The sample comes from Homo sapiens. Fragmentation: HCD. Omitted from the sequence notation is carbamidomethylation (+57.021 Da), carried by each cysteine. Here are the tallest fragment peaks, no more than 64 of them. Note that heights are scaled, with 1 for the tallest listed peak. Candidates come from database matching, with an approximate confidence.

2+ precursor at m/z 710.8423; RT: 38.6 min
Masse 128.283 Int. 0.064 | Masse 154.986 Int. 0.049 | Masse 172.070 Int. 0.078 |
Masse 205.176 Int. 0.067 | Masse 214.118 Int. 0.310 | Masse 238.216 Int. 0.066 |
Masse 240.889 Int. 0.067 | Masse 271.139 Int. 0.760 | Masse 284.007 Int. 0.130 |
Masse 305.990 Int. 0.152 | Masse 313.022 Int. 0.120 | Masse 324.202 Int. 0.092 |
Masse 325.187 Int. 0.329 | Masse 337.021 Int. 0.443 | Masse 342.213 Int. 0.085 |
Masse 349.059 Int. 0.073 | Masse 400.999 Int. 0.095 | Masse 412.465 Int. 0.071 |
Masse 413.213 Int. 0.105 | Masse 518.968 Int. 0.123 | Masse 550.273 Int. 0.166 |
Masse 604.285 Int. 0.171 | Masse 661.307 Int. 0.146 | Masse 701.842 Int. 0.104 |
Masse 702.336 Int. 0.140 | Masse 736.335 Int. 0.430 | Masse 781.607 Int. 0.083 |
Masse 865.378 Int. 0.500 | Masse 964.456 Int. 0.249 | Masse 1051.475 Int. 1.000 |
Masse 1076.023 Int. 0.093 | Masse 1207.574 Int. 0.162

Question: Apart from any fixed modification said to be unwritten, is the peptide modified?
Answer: The answer is no.

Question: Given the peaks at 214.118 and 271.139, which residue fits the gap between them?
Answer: The step is 57.021; glycine (G) has residue mass 57.021 and matches it.

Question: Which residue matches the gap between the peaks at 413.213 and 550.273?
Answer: Gap: 137.060 | Match: histidine (H) | Residue mass: 137.059

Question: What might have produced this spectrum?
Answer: VNGVSVEGEHHEK
Estimated confidence: 99%
Lower-ranked matches: none close

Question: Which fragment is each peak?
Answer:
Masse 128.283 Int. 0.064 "?" | Masse 154.986 Int. 0.049 "?" | Masse 172.070 Int. 0.078 "int NG" |
Masse 205.176 Int. 0.067 "?" | Masse 214.118 Int. 0.310 "b2" | Masse 238.216 Int. 0.066 "?" |
Masse 240.889 Int. 0.067 "?" | Masse 271.139 Int. 0.760 "b3" | Masse 284.007 Int. 0.130 "?" |
Masse 305.990 Int. 0.152 "?" | Masse 313.022 Int. 0.120 "?" | Masse 324.202 Int. 0.092 "?" |
Masse 325.187 Int. 0.329 "?" | Masse 337.021 Int. 0.443 "?" | Masse 342.213 Int. 0.085 "?" |
Masse 349.059 Int. 0.073 "?" | Masse 400.999 Int. 0.095 "?" | Masse 412.465 Int. 0.071 "?" |
Masse 413.213 Int. 0.105 "y3" | Masse 518.968 Int. 0.123 "?" | Masse 550.273 Int. 0.166 "y4" |
Masse 604.285 Int. 0.171 "y11 2+" | Masse 661.307 Int. 0.146 "y12 2+" | Masse 701.842 Int. 0.104 "parent-H2O 2+" |
Masse 702.336 Int. 0.140 "parent-NH3 2+" | Masse 736.335 Int. 0.430 "y6" | Masse 781.607 Int. 0.083 "?" |
Masse 865.378 Int. 0.500 "y7" | Masse 964.456 Int. 0.249 "y8" | Masse 1051.475 Int. 1.000 "y9" |
Masse 1076.023 Int. 0.093 "?" | Masse 1207.574 Int. 0.162 "y11"

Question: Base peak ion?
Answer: The peak at m/z 1051.475 comes from y9, that is, the last 9 residues (SVEGEHHEK), charge 1+.

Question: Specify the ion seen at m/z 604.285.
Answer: m/z 604.285 is assigned as y11 2+, that is, the last 11 residues (GVSVEGEHHEK), charge 2+.

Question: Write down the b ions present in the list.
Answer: b2 and b3.

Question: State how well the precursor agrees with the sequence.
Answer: The calculated m/z comes out at 710.8444, for an error of -3.0 ppm.